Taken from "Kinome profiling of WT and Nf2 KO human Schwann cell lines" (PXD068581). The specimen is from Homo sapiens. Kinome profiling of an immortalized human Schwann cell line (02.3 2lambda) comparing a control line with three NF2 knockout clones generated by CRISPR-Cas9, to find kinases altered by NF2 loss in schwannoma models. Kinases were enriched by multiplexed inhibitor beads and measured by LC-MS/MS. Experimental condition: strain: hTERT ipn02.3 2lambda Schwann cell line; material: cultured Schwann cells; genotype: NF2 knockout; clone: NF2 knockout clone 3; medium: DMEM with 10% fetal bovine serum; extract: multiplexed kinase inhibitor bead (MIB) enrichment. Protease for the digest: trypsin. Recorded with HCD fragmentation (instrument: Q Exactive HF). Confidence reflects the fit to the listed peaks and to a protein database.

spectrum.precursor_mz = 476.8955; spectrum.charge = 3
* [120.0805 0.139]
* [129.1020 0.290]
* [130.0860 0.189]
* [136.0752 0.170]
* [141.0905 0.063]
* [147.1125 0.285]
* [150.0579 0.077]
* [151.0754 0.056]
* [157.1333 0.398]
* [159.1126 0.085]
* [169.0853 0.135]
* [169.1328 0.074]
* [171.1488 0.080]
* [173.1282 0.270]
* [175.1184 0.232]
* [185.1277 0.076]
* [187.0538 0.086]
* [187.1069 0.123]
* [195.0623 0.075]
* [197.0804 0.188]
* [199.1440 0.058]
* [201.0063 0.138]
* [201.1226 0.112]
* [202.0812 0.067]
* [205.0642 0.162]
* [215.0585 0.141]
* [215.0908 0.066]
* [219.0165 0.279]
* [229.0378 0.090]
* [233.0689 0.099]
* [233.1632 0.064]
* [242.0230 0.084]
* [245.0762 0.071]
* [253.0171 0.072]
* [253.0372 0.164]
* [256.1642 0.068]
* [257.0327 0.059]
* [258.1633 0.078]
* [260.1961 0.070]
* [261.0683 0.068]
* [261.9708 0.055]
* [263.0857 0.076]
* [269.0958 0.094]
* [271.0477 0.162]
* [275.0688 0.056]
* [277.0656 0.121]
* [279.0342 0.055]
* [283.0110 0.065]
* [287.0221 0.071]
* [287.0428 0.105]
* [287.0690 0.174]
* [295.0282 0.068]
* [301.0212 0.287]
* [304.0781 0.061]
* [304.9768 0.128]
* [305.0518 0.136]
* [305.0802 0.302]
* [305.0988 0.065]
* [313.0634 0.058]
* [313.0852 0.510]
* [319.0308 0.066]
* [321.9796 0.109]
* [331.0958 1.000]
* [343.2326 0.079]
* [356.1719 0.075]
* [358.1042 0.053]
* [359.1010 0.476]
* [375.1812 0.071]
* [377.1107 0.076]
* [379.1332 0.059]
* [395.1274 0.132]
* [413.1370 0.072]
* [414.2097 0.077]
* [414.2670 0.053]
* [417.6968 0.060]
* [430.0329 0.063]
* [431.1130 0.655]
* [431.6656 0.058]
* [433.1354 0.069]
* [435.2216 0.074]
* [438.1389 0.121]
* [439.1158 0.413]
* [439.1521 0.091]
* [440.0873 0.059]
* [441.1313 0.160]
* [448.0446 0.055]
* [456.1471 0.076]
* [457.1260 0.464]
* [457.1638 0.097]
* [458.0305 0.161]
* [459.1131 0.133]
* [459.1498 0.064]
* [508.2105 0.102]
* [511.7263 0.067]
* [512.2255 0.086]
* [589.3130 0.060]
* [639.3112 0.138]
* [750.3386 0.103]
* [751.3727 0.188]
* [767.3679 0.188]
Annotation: 129.1020 y1-H2O, 130.0860 y1-NH3, 136.0752 imm(Y), 147.1125 y1, 343.2326 y3, 414.2097 y7++, 414.2670 y4, 508.2105 b8++
Proposed sequence: GMHYLHM(+15.99)EAPVK [60%] / GM(+15.99)HYLHMEAPVK [30%]
Too few site-determining ions to place the modification firmly.
Species: Homo sapiens | Neutral mass: 1427.665 Da